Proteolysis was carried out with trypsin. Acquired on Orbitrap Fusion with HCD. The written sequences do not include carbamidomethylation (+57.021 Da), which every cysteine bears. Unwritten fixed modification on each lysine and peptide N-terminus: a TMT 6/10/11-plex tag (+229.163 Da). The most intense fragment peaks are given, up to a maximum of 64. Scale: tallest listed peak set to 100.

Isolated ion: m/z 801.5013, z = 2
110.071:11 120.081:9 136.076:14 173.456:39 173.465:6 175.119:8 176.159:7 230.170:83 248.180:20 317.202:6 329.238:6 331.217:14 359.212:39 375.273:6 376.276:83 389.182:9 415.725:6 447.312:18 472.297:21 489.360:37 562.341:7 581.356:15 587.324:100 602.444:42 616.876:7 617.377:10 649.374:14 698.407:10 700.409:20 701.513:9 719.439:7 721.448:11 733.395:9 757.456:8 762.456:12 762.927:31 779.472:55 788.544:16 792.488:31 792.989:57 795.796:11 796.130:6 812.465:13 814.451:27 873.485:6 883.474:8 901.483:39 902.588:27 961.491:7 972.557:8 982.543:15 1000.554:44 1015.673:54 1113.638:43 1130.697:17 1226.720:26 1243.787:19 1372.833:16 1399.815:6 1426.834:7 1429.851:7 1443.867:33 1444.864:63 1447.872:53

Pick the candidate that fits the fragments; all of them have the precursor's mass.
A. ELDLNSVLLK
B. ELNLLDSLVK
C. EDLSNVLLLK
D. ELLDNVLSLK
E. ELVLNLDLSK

A
Matched b and y fragment ions: 18 for A, 6 for B, 10 for C, 12 for D and 6 for E.

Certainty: very strong, 99%
Peak annotations: 230.170 [intact tag] | 331.217 [a1] | 359.212 [b1] | 376.276 [y1] | 472.297 [b2] | 489.360 [y2] | 587.324 [b3] | 602.444 [y3] | 700.409 [b4] | 701.513 [y4] | 788.544 [y5] | 792.488 [precursor-H2O++] | 792.989 [precursor-NH3++] | 814.451 [b5] | 873.485 [a6] | 883.474 [b6-H2O] | 901.483 [b6] | 902.588 [y6] | 972.557 [a7] | 982.543 [b7-H2O] | 1000.554 [b7] | 1015.673 [y7] | 1113.638 [b8] | 1130.697 [y8] | 1226.720 [b9] | 1243.787 [y9]